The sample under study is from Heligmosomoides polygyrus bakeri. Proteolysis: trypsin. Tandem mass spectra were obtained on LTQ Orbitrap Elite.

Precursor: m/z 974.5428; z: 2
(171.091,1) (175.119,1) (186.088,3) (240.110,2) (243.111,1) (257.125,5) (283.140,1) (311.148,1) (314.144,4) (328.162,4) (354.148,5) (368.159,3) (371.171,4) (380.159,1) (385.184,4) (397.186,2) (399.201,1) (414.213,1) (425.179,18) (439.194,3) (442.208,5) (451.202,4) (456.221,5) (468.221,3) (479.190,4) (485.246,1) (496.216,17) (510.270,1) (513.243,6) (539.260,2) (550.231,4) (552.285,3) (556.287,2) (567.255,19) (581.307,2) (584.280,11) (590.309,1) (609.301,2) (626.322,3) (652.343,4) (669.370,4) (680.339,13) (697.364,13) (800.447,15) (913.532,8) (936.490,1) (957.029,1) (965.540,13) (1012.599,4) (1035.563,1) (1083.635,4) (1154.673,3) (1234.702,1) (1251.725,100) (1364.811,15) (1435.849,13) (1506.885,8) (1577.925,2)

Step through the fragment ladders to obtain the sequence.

The precursor ion at m/z 974.5428 carries charge 2+, so its neutral mass is 1947.071 Da.

y series, read from the C-terminus, starting from water plus a proton (19.018):
y1 175.119: +156.101 = R
y? 590.309: +415.190 = unidentified residues
y? 800.447: +210.138 = possibly L/I + P
y? 913.532: +113.085 = L/I
y? 1012.599: +99.067 = V
y? 1083.635: +71.036 = A
y? 1154.673: +71.038 = A
y? 1251.725: +97.052 = P
y? 1364.811: +113.086 = L/I
y? 1435.849: +71.038 = A
y? 1506.885: +71.036 = A
y? 1577.925: +71.040 = A
Last y ion to whole peptide (MH+): 370.15 = unidentified residues

The b ions, taken from the N-terminus, build up from a proton (1.007):
b2 186.088: +185.081 = possibly A + N, or G + Q
b3 257.125: +71.037 = A
b4 371.171: +114.046 = N
b5 442.208: +71.037 = A
b6 513.243: +71.035 = A
b7 584.280: +71.037 = A
b8 697.364: +113.084 = L/I
b? 936.490: +239.126 = unidentified residues
b? 1035.563: +99.073 = V

These steps get as far as [185.081 Da]ANAAALPAAVL[210.138 Da][415.190 Da]R, leaving the gaps open. Each L may be isoleucine.

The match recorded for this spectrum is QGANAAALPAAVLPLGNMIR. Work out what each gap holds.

185.081 = QG (calculated 185.080)
210.138 = PL (calculated 210.137)
415.190 = GNMI (calculated 415.189)
The whole peptide comes to 1947.072 Da, against 1947.071 measured.

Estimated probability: 99%
Peak identities: 175.119 y1 | 186.088 b2 | 243.111 int GAN | 257.125 b3 | 314.144 int GANA | 328.162 int ANAA | 371.171 b4 | 414.213 a5 | 425.179 b5-17 | 442.208 b5 | 485.246 a6 | 496.216 b6-17 | 513.243 b6 | 556.287 a7 | 567.255 b7-17 | 584.280 b7 | 590.309 y5 | 669.370 a8 | 680.339 b8-17 | 697.364 b8 | 800.447 y7 | 913.532 y8 | 936.490 b11 | 965.540 p-18^2+ | 1012.599 y9 | 1035.563 b12 | 1083.635 y10 | 1154.673 y11 | 1234.702 y12-17 | 1251.725 y12 | 1364.811 y13 | 1435.849 y14 | 1506.885 y15 | 1577.925 y16